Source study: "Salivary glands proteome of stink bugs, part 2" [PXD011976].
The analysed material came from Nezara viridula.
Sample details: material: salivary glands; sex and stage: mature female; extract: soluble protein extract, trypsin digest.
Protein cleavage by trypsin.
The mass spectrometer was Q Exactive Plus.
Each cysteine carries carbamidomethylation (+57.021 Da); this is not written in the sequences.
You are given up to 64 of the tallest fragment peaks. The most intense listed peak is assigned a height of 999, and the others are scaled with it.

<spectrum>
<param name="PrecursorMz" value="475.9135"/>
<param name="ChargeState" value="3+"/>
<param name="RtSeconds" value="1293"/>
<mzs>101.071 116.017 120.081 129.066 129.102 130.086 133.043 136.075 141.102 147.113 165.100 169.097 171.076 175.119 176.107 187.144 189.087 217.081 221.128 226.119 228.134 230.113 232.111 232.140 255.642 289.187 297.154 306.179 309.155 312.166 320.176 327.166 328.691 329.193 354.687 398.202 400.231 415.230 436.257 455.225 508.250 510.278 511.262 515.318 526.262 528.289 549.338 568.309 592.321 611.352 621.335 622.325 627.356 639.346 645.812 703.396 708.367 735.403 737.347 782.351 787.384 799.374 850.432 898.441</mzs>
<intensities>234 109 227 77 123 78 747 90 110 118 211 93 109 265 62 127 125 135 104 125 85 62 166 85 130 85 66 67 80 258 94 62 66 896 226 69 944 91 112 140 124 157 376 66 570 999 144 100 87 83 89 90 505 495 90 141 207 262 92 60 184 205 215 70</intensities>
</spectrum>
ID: APQTQICVQAPGR (very strong)
Calculated mass: 1424.7194 Da
Explained intensity: 68%
Bonds covered: 11 of 12
Protein match: Peptidase S1 domain-containing protein (NEZAVI_LOCUS11550, A0A9P0HJT6)
Position in protein: 213-225
Order not shown by the fragments: A1-P2
Annotated peaks:
* 101.071 = immonium Q
* 133.043 = immonium C(cam)
* 141.102 = a2
* 165.100 = y3^2+
* 169.097 = b2
* 175.119 = y1
* 226.119 = int(PQ)
* 228.134 = int(VQ)
* 230.113 = int(QT)
* 232.140 = y2
* 297.154 = b3
* 309.155 = int(PQT-H2O)
* 312.166 = y3-NH3
* 327.166 = int(PQT)
* 329.193 = y3
* 398.202 = b4
* 400.231 = y4
* 455.225 = int(PQTQ)
* 508.250 = b5-H2O
* 511.262 = y5-NH3
* 526.262 = b5
* 528.289 = y5
* 568.309 = int(PQTQI)
* 611.352 = a6
* 621.335 = b6-H2O
* 622.325 = b6-NH3
* 627.356 = y6
* 639.346 = b6
* 782.351 = b7-NH3
* 787.384 = y7
* 799.374 = b7
* 898.441 = b8
Probably co-isolated: TDGEIFAAK (2+), giving y1 147.113, b2 217.081, y3 289.187, y4 436.257, y5 549.338, y7 735.403, y8 850.432